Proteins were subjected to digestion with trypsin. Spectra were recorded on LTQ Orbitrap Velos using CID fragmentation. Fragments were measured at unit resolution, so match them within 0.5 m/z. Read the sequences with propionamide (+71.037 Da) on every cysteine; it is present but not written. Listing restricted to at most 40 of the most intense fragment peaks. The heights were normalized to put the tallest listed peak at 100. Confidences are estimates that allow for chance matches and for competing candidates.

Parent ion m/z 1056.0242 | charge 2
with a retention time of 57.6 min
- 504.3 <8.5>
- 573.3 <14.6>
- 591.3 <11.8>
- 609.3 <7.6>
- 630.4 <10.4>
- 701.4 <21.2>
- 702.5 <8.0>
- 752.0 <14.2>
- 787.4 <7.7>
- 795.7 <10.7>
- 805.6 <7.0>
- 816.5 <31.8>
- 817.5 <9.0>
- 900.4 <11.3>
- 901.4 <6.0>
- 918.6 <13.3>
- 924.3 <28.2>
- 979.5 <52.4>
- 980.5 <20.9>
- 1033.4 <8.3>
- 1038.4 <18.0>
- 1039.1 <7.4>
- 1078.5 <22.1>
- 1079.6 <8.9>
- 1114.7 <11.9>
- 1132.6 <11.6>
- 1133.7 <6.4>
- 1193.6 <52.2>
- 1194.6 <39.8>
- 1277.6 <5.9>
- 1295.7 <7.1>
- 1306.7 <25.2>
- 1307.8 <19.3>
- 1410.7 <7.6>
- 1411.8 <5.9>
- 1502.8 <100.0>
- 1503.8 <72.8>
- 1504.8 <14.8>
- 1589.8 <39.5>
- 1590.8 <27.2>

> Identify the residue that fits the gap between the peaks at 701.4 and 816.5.
A residue mass of 115.0, that of aspartate (D), matches the observed gap of 115.1.

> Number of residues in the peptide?
19 residues in total.

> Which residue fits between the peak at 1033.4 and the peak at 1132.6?
The peaks are 99.2 apart, matching valine (V) with residue mass 99.1.

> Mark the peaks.
y13	1502.8
y13 M+1	1503.8
y8	979.5
y10	1193.6
y10 M+1	1194.6
y14	1589.8
y7	816.5
y17++	924.3
y14 M+1	1590.8
y11	1306.7
y9	1078.5
y6	701.4
y8 M+1	980.5
y11 M+1	1307.8
y13++	752.0
b9	918.6
b11-H2O	1114.7
b6-H2O	591.3
b11	1132.6
b9-H2O	900.4
y14++	795.7
y5	630.4
y7 M+1	817.5
y9 M+1	1079.6
b5-H2O	504.3
b10	1033.4
y6 M+1	702.5
b8-H2O	787.4
b6	609.3
b13	1410.7
b12	1295.7
b8	805.6
b11 M+1	1133.7
b9-H2O M+1	901.4
b13 M+1	1411.8
b12-H2O	1277.6

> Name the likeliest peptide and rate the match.
TYSGLSPVIDVYDANNVQR [confident]

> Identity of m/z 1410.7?
m/z 1410.7 = b13; the first 13 residues (TYSGLSPVIDVYD), charge 1+.

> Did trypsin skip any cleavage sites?
Missed sites: 0.

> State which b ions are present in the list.
b6, b8, b9, b10, b11, b12 and b13.

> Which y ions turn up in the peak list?
y5, y6, y7, y8, y9, y10, y11, y13, y14 and y17.